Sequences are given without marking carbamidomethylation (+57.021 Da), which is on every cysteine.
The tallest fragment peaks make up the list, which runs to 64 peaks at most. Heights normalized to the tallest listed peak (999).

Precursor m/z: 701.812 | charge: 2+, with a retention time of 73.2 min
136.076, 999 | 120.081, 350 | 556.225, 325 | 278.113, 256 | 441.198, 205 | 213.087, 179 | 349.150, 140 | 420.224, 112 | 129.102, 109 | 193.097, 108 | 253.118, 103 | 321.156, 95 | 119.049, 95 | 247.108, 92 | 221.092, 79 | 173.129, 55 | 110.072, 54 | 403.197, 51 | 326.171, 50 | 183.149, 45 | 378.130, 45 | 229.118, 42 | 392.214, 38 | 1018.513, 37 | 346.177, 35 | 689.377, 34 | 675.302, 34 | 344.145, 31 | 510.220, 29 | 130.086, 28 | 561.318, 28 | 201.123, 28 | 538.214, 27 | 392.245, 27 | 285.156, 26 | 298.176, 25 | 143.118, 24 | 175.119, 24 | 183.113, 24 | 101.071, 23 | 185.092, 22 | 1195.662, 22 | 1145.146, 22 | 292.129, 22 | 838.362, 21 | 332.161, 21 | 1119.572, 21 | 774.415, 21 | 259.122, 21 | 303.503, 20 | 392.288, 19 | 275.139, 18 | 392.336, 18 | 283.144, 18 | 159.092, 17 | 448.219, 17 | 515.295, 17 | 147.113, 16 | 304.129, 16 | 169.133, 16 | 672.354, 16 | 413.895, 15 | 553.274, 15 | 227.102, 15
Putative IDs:
* GYGAVPDIDDFYA: 0.90
Chemical formula: C65H87N13O22 | Calculated monoisotopic mass: 1401.6089 Da | Share of listed intensity explained: 70% | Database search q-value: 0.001 | Protein: Cysteine-rich protein 1 (A0A5K4F9B5) | Measured neutral mass: 1401.609 Da | Residues whose order the peaks leave open: G1-Y2, P6-F11, Y12-A13
Annotated peaks:
120.081  imm(F)
136.076  imm(Y)
185.092  internal-PD-CO
193.097  a2
201.123  internal-DI-CO
213.087  internal-PD
221.092  b2
229.118  internal-DI
253.118  y2
278.113  b3
292.129  internal-YGA
321.156  a4
326.171  internal-PDI
344.145  internal-DID
349.150  b4
378.130  internal-DDF
420.224  a5
441.198  internal-PDID
448.219  b5
556.225  internal-PDIDD

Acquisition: Biological source: Schistosoma mansoni. Recorded for this sample: material: esophageal fragment; time: adult, 45 days after mouse infection. Cleavage enzyme: trypsin.